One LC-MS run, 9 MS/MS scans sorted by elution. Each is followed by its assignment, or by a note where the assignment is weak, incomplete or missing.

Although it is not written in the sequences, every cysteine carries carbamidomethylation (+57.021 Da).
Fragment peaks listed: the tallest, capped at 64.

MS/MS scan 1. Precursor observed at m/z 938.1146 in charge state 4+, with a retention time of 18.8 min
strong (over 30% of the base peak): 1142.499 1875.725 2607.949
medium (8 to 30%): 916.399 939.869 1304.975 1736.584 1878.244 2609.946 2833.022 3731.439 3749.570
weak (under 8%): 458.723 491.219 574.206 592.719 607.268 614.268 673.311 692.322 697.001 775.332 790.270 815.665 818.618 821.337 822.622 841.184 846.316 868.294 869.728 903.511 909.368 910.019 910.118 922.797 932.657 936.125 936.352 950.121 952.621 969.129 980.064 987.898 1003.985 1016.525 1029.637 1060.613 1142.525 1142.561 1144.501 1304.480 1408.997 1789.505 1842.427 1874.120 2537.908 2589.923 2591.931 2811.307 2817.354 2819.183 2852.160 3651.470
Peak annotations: none made
Best candidate: unidentified
Measured neutral mass: 3748.429 Da

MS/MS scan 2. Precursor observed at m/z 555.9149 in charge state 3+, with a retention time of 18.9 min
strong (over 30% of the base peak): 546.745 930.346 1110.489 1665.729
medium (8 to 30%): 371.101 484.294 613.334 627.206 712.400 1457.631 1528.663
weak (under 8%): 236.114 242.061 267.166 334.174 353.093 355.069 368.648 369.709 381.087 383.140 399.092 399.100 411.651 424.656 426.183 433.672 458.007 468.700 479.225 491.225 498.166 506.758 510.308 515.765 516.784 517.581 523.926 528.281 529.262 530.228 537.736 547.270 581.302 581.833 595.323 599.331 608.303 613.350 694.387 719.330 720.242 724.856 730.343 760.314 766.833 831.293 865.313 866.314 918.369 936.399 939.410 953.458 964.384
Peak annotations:
ion	m/z
p	1665.73
y_6	930.35
y_11	1528.66
y_10	1457.63
b_8-NH3^2	530.23
b_11^2	760.31
b_5	608.30
Best candidate: HAYVHKPY(+79.97)LY(+79.97)SK
Reliability: 0.85
Modified residues: phosphorylation on Y8 and phosphorylation on Y10
Intensity explained: 27%
Organism: Homo sapiens
Measured neutral mass: 1664.723 Da

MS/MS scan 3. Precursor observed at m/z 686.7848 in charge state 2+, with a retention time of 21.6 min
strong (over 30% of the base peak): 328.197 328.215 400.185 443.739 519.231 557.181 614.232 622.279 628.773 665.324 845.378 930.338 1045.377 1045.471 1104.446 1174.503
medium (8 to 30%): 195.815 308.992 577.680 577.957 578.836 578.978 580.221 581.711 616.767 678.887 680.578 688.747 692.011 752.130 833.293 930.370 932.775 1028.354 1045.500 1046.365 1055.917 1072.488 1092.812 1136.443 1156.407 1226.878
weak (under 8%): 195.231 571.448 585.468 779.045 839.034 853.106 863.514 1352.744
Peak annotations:
ion	m/z
y_6	930.34
b_8^2	557.18
y_7	1045.38
b_3	328.20
y_7-NH3	1028.35
y_5	833.29
y_8-NH3	1156.41
Best candidate: AKQDPSY(+79.97)Y(+79.97)LK
Reliability: 0.90
Modified residues: phosphorylation on Y7 and phosphorylation on Y8
Intensity explained: 23%
Organism: Homo sapiens
Measured neutral mass: 1371.555 Da

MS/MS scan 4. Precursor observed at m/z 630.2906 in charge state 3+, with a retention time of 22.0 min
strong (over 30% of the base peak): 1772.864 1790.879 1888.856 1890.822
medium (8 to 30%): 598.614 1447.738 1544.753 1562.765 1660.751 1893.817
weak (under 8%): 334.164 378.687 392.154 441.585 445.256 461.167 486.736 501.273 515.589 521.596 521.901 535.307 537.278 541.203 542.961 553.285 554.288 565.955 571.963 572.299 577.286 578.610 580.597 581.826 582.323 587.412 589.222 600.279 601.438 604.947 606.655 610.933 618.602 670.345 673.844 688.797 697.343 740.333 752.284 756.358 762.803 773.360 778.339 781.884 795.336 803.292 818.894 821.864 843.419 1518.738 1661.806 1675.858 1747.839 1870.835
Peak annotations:
ion	m/z
p	1888.86
y_14	1660.75
y_14-H3PO4	1562.77
y_13-H3PO4	1447.74
y_13^2	773.36
y_14-H3PO4^2	781.88
y_15-H3PO4	1675.86
y_5	535.31
y_12-H3PO4^2	673.84
y_14-H2O^2	821.86
y_10^2 iso1	582.32
y_10^2	581.83
Best candidate: DLDTS(+79.97)DRKEDVLSTSK
Reliability: 0.80
Alternative assignments: DLDT(+79.97)SDRKEDVLSTSK 0.05
The peaks do not settle the modification site.
Organism: Homo sapiens
Measured neutral mass: 1887.850 Da

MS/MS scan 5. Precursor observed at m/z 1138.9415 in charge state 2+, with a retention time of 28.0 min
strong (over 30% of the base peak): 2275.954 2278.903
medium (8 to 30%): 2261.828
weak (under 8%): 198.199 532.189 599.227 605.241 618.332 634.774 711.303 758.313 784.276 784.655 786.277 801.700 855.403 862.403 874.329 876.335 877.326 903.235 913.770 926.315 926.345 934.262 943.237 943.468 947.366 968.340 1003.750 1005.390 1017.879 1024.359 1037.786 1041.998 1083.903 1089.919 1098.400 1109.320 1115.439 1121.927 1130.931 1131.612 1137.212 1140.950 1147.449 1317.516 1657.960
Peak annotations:
ion	m/z
y_4	532.19
y_8	874.33
b_7	784.28
b_10-NH3	968.34
Best candidate: M(+15.99)GMGNNYSGGYGTPDGLGGY(+79.97)GR
Reliability: 0.35
Alternative assignments: MGM(+15.99)GNNYSGGYGTPDGLGGY(+79.97)GR 0.25
The peaks do not settle the modification site.
Measured neutral mass: 2275.868 Da

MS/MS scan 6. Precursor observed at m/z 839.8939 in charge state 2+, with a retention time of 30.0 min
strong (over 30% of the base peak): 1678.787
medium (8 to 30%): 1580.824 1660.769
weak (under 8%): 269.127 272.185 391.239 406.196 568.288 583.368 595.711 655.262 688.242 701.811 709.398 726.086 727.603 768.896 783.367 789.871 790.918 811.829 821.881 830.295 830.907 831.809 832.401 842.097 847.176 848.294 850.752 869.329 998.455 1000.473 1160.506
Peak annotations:
ion	m/z
p	1678.79
p-H3PO4^2	790.92
y_7-H3PO4	709.40
y_12^2	701.81
y_10	1160.51
b_9-H3PO4	998.46
y_13^2	783.37
Best candidate: IYLESEHGS(+79.97)PLTPR
Reliability: 0.60
Alternative assignments: IYLESEHGSPLT(+79.97)PR 0.30
The peaks do not settle the modification site.
Organism: Homo sapiens
Measured neutral mass: 1677.773 Da

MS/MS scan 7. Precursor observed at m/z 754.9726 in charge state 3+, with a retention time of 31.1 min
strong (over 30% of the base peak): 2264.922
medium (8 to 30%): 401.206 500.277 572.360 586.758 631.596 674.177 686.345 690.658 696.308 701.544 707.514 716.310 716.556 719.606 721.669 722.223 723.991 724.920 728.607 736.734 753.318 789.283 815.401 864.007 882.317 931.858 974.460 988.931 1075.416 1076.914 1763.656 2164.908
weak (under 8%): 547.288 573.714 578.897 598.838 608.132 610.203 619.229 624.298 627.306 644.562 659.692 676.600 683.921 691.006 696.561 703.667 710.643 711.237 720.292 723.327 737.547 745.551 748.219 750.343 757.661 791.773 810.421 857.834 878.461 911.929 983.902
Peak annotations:
ion	m/z
y_13	1763.66
y_17^2	1075.42
y_14^2	931.86
y_13^2	882.32
b_5	500.28
y_12^2	789.28
b_4	401.21
b_6	686.35
y_5-NH3	610.20
Best candidate: LSEAVWQPEEHY(+79.97)SSS(+79.97)PEK
Reliability: 0.30
Alternative assignments: LSEAVWQPEEHY(+79.97)S(+79.97)SSPEK 0.10; LSEAVWQPEEHY(+79.97)SS(+79.97)SPEK 0.10; LSEAVWQPEEHYS(+79.97)SS(+79.97)PEK 0.05
The peaks do not settle the modification site.
Measured neutral mass: 2261.896 Da

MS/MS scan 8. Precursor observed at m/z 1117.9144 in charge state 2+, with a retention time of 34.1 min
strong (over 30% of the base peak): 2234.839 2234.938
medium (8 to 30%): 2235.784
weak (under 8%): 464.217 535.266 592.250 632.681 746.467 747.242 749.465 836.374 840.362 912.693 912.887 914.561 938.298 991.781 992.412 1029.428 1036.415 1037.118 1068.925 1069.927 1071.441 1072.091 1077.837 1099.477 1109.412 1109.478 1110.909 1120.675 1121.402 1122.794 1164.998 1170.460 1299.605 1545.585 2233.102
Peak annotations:
ion	m/z
p-NH3^2	1109.41
p-H3PO4^2	1068.93
b_6	747.24
y_6	746.47
y_13	1545.59
Best candidate: VEMY(+79.97)SGS(+79.97)DDDDDFNKLPK
Reliability: 0.40
Alternative assignments: VEMYS(+79.97)GS(+79.97)DDDDDFNKLPK 0.15
The peaks do not settle the modification site.
Measured neutral mass: 2233.814 Da

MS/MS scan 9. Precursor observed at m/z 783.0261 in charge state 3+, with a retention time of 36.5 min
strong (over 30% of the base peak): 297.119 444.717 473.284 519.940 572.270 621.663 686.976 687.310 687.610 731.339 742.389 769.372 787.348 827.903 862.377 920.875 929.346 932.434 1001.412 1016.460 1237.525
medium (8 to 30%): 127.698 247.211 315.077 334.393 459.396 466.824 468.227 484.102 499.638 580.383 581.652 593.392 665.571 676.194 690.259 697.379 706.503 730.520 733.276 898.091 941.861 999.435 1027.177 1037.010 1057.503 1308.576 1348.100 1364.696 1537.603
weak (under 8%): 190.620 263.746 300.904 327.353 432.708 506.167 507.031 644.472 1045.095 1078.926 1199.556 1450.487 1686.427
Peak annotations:
ion	m/z
y_11^2	687.31
y_14^2	827.90
y_4	473.28
y_6	787.35
y_9^2	572.27
b_4-H2O	297.12
b_11-H2O	1057.50
Best candidate: EAGGNYTPALTEQEVY(+79.97)AQVAR
Reliability: 0.90
Modified residues: phosphorylation on Y16
Intensity explained: 24%
Organism: Homo sapiens
Measured neutral mass: 2346.056 Da

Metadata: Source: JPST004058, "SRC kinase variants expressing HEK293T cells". In terms of species, the sample is from Homo sapiens. Recorded for this sample: strain: HEK293T; material: cell lysate; extract: TiO2 phosphopeptide enrichment. The enzyme used for digestion was trypsin.